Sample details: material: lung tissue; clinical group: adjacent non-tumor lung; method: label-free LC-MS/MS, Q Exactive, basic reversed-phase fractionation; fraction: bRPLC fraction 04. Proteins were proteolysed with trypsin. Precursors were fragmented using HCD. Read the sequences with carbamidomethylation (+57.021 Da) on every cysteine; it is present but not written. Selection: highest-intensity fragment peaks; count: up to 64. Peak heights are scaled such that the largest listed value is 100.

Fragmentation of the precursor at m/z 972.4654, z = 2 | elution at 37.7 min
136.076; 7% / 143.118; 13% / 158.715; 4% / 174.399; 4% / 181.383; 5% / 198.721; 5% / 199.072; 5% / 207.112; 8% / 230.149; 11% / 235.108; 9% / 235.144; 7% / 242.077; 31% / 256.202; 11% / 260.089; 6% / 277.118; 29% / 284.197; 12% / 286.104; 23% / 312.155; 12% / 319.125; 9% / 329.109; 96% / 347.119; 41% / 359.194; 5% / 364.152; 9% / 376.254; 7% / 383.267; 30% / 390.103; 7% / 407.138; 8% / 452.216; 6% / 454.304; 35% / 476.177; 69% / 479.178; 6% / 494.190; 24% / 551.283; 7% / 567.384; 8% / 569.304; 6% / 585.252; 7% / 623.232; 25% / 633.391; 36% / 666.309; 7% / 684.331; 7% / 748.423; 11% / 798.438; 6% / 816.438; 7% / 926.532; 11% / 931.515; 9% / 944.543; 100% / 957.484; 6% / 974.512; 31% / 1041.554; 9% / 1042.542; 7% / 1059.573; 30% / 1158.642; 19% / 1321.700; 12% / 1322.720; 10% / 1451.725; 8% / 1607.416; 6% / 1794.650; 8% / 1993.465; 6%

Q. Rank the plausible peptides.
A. [Carbamyl]-TDSFEYVDPVDGTVTKK
Reliability: 0.99
Other contenders: none

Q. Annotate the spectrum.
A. 376.254 = y3; 633.391 = y6; 748.423 = y7; 944.543 = y9; 1059.573 = y10; 1158.642 = y11; 1321.700 = y12; 260.089 = b2; 347.119 = b3; 494.190 = b4; 623.232 = b5; 926.532 = y9-H2O; 1041.554 = y10-H2O; 1042.542 = y10-NH3; 242.077 = b2-H2O; 329.109 = b3-H2O; 476.177 = b4-H2O; 319.125 = a3; 207.112 = int. SF-CO; 230.149 = int. TK; 235.108 = int. SF; 277.118 = int. FE; 312.155 = int. VDP; 359.194 = int. GTVT; 364.152 = int. SFE; 479.178 = int. DSFE; 136.076 = Y immonium

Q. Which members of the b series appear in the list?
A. b2, b3, b4 and b5.